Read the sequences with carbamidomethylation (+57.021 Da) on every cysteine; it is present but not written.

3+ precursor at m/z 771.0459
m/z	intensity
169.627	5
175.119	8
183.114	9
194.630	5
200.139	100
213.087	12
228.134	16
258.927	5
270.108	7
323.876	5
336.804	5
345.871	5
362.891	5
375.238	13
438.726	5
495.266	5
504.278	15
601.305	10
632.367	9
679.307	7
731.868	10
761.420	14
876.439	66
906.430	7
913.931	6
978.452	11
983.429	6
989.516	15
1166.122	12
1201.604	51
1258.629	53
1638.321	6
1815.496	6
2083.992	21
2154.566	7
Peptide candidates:
1) NIKEGSGYGFGPDIDEKEVTR (prob. 99%)
Mods: none; Monoisotopic mass: 2310.1128 Da; Precursor error: +1.3 ppm; Intensity explained: 84%; Backbone bonds with an ion: 14 of 20; Source protein: Uncharacterized protein (NVIE_026590, A0A060HNA2); Measured neutral mass: 2310.116 Da; Stretches of unproven order: N1-I2, G5-Y8, P12-D13, V19-T20
Peaks accounted for: 175.119: y1, 200.139: a2, 213.087: PD internal, 228.134: b2, 270.108: GPD internal, 375.238: y3, 438.726: y7 2+, 495.266: y8 2+, 504.278: y4, 601.305: y10 2+, 632.367: y5, 731.868: y13 2+, 761.420: y6, 876.439: y7, 906.430: b9, 913.931: y17 2+, 978.452: y18 2+, 989.516: y8, 1201.604: y10, 1258.629: y11, 2083.992: y19

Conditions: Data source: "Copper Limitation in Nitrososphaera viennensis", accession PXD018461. Sample from Nitrososphaera viennensis EN76. Cleaved with trypsin. For these measurements the instrument was Q Exactive Plus. Fragment peaks have been charge-reduced to 1+ wherever their charge could be determined.